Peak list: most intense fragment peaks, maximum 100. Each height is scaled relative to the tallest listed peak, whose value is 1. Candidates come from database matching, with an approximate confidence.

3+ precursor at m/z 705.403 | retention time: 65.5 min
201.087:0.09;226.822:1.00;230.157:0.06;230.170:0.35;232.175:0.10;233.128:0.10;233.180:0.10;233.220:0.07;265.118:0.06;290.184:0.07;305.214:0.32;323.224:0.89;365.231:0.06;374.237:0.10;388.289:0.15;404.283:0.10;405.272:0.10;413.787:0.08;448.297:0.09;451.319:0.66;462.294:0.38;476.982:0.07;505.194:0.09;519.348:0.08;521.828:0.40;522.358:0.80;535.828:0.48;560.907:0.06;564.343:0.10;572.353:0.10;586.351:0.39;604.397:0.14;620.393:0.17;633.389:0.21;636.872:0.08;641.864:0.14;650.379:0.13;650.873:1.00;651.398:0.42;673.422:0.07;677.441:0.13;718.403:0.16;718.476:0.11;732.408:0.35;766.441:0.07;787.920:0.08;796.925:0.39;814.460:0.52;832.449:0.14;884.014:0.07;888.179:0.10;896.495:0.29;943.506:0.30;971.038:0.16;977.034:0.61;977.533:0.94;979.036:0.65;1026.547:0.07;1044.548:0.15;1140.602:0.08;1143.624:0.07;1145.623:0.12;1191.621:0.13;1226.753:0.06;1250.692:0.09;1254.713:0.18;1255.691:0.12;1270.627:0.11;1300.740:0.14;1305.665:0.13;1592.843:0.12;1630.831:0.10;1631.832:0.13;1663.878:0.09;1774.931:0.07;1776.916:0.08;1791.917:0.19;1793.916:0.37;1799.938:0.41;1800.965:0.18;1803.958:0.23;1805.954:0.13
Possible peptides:
  [TMTpro]-ESLSM[Oxidation]K[TMTpro]YEAK[TMTpro]	85%
PTMs: a TMTpro tag on the N-terminus, oxidation on M5, a TMTpro tag on K6 and a TMTpro tag on K10 | Theoretical neutral mass: 2113.1911 Da | Intensity explained: 29% | Residues whose order the peaks leave open: E1-K6
Ions assigned: 305.21 -> intact tag | 451.32 -> y(1) | 522.36 -> y(2) | 633.39 -> y(3)-H2O | 641.86 -> b(6)-H2O^2 | 650.87 -> b(6)^2 | 651.40 -> y(3) | 732.41 -> b(7)^2 | 787.92 -> b(8)-H2O^2 | 796.93 -> b(8)^2 | 814.46 -> y(4) | 832.45 -> b(9)^2 | 1300.74 -> b(6) | 1592.84 -> b(8) | 1663.88 -> b(9)

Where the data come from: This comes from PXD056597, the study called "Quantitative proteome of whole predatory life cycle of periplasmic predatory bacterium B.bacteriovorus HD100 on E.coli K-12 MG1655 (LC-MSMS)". The sample was taken from Bdellovibrio bacteriovorus HD100. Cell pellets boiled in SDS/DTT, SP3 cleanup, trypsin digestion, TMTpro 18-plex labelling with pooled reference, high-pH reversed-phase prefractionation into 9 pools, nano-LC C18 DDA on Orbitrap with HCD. Recorded for this sample: strain: HD100 and K-12 MG1655; material: cell pellet; genotype: wild type; medium: Ca/HEPES buffer. enzyme=trypsin. The data come from Orbitrap Fusion Lumos.